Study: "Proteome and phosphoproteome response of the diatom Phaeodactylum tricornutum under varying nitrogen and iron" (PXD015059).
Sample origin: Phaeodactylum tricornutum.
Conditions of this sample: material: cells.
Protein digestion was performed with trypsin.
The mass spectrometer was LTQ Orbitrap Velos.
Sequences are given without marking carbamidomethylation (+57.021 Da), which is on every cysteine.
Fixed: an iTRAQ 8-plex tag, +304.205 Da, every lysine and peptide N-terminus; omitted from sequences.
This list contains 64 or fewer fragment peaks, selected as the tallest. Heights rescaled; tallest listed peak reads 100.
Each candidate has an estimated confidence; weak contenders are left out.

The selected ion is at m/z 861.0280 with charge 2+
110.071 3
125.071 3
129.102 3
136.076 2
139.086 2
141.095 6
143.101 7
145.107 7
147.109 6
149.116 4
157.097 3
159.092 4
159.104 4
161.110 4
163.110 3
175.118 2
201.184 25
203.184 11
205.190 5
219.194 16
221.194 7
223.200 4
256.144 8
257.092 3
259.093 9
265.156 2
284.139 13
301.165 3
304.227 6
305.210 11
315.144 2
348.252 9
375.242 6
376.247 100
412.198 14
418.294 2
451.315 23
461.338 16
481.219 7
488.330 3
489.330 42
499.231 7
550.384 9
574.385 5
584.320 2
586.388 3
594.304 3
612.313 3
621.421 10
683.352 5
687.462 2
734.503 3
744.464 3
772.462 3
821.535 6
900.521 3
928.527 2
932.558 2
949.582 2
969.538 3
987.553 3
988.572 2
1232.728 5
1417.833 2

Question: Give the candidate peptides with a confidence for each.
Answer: ALPWQSLAVK (confidence 99%)

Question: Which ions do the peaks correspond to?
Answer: y_1+ at 451.32, y_2+ at 550.38, y_3+ at 621.42, y_4+ at 734.50, y_5+ at 821.54, y_8+ at 1232.73, b_1+ at 376.25, b_2+ at 489.33, b_3+ at 586.39, b_4+ at 772.46, b_5+ at 900.52, b_6+ at 987.55, y_6-NH3+ at 932.56, b_6-H2O+ at 969.54, a_1+ at 348.25, a_2+ at 461.34, a_4+ at 744.46, internal PW-CO at 256.14, internal PW at 284.14, internal WQ at 315.14, internal PWQ at 412.20, internal PWQS at 499.23, internal PWQSL at 612.31, internal PWQSLA at 683.35, imm. W at 159.09, intact tag at 305.21

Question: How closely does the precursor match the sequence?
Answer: The calculated value is m/z 861.0321, and the resulting error is -4.8 ppm.

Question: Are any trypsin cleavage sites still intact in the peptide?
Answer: No site was missed.